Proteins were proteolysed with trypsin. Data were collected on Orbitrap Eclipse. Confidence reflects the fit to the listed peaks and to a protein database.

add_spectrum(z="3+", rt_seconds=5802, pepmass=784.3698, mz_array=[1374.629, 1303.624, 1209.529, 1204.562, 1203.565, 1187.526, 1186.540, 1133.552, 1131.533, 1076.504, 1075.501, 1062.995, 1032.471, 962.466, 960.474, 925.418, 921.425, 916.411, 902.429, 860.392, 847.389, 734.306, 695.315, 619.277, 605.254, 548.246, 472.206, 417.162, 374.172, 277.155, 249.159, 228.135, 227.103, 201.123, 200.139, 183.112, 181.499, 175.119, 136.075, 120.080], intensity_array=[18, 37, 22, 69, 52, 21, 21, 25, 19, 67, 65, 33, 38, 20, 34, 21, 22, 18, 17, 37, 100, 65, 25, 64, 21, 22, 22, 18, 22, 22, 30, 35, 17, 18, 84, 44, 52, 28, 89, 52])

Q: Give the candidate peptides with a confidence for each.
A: QVYLESAEEVQDILDFC(+57.02)HR (99%)

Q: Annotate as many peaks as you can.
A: immonium F at 120.080; immonium Y at 136.075; y_1 at 175.119; a_2 at 200.139; b_2 at 228.135; internal YL-CO at 249.159; internal YL at 277.155; b_3-NH3 at 374.172; internal ESAE at 417.162; y_3 at 472.206; y_4 at 619.277; y_5 at 734.306; y_6 at 847.389; b_8-H2O at 902.429; y_7 at 960.474; y_8 at 1075.501; y_8 isotope at 1076.504; b_10-NH3 at 1131.533; y_9-NH3 at 1186.540; y_9 at 1203.565; y_9 isotope at 1204.562

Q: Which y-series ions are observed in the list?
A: y1, y3, y4, y5, y6, y7, y8 and y9.